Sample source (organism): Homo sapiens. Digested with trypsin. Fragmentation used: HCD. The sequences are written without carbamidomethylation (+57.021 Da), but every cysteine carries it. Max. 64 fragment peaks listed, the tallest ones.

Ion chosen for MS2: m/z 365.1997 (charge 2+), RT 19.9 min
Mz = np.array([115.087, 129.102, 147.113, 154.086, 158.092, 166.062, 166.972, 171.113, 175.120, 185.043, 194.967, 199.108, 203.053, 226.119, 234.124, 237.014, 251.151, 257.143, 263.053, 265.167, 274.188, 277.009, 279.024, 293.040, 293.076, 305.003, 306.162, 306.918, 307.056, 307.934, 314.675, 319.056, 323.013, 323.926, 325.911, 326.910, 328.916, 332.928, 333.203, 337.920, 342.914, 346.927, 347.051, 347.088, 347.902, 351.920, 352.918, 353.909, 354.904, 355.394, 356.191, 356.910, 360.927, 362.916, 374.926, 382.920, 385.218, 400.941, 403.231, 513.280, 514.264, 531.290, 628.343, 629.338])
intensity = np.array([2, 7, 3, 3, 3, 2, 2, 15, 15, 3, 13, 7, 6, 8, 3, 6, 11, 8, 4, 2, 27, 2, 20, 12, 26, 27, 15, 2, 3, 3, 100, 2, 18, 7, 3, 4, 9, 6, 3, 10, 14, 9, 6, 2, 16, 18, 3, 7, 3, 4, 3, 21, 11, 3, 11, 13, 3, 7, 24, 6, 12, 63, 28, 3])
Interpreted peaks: y1 at 175.120; y2 at 274.188; y3 at 403.231; y4 at 531.290; y5 at 628.343; y5++ at 314.675; b2 at 199.108; y1-NH3 at 158.092; y3-H2O at 385.218; y4-H2O at 513.280; y4-NH3 at 514.264; y4-H2O++ at 257.143; y5-NH3++ at 306.162; a2 at 171.113; prec-H2O++ at 356.191; internal PQ at 226.119
Sequence: TPQEVR, probability 0.99
Chemical formula: C30H52N10O11; Precursor mass error: +4.3 ppm; Intensity explained: 47%; Bonds covered: 5 of 5; Source protein: Transcription factor IIIB 50 kDa subunit (BRF2, Q9HAW0); Protein's organism: Homo sapiens; Neutral mass: 728.385 Da; Order not fixed by the main ion series: none